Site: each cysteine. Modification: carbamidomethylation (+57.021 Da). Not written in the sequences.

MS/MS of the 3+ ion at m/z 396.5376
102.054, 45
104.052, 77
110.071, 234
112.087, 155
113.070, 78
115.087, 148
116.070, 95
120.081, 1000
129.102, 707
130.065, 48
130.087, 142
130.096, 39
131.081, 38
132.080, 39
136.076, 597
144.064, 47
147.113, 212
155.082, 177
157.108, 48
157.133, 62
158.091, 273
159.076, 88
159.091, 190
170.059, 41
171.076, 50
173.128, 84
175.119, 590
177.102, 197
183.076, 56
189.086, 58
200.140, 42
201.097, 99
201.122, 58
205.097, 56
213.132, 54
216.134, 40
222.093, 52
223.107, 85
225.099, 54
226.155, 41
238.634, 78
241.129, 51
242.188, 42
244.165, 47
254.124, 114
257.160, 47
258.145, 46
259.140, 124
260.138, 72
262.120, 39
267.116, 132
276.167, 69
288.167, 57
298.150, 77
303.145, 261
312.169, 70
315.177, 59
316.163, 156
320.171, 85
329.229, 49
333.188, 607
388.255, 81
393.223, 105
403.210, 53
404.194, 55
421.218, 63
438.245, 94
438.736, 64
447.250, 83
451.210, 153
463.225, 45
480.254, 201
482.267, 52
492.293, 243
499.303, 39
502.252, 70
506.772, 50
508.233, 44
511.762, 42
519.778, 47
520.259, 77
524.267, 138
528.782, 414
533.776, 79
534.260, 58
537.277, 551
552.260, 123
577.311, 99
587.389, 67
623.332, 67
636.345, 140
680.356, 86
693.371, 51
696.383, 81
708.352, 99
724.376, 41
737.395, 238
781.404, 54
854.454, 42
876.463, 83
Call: MYRTVGFGTR [secure]
Error: -0.6 ppm
Share of listed intensity explained: 58%
Bonds covered: 9 of 9
Assignments: [(104.052, "imm. M"), (112.087, "imm. R-NH3"), (120.081, "imm. F"), (131.081, "int. GT-CO"), (136.076, "imm. Y"), (157.108, "y1-H2O"), (158.091, "y1-NH3"), (159.076, "int. GT"), (173.128, "int. TV-CO"), (175.119, "y1"), (177.102, "int. GF-CO"), (201.122, "int. TV"), (205.097, "int. GF"), (258.145, "int. TVG"), (259.140, "y2-NH3"), (260.138, "y5-H2O(2+)"), (262.120, "int. GFG"), (267.116, "a2"), (276.167, "y2"), (315.177, "y3-H2O"), (316.163, "y3-NH3"), (320.171, "int. YR"), (333.188, "y3"), (403.210, "int. YRT-H2O"), (421.218, "int. YRT"), (438.245, "y8-H2O(2+)"), (438.736, "y8-NH3(2+)"), (447.250, "y8(2+)"), (451.210, "b3"), (463.225, "y4-NH3"), (480.254, "y4"), (519.778, "y9-H2O(2+)"), (524.267, "a4"), (528.782, "y9(2+)"), (537.277, "y5"), (552.260, "b4"), (636.345, "y6"), (680.356, "a6"), (708.352, "b6"), (737.395, "y7"), (876.463, "y8-NH3")]

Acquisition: Fragmentation by HCD. No biological sample was used; the peptides were synthesised.